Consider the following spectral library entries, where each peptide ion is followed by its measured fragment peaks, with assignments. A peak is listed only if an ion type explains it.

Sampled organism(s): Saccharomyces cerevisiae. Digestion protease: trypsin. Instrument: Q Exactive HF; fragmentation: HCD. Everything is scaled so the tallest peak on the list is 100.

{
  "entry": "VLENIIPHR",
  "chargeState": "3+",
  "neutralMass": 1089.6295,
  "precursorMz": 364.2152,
  "mz": [409.231, 175.119, 110.072, 185.165, 357.178, 522.315, 213.160, 456.245],
  "intensity": [100, 46, 43, 34, 19, 18, 15, 9],
  "ann": ["y3", "y1", "immonium H", "a2", "internal LEN", "y4", "b2", "b4"]
}
Match probability: 90%